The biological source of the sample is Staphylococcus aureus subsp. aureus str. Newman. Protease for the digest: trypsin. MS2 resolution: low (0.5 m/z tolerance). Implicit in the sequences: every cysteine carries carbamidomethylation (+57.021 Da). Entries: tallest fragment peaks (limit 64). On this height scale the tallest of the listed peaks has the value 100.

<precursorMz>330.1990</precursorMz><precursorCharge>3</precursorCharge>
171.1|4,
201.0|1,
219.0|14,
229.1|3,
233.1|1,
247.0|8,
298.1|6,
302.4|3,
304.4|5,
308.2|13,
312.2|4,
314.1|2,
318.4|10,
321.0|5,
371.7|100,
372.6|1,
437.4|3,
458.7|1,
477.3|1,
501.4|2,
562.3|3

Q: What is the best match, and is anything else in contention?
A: {"DMAGLLK(+8.01)PK(+8.01)": 0.98}

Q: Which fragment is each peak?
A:
* 501.4 = y4
* 308.2 = y5^2+
* 371.7 = y7^2+
* 437.4 = y8^2+
* 247.0 = b2
* 318.4 = b3
* 229.1 = b2-18
* 219.0 = a2

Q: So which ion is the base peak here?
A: m/z 371.7: y7^2+, the last 7 residues (AGLLKPK), charge 2+.

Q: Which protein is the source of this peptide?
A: Pyruvate carboxylase (pycA, A0A0H3JRU9), residues 713 to 721.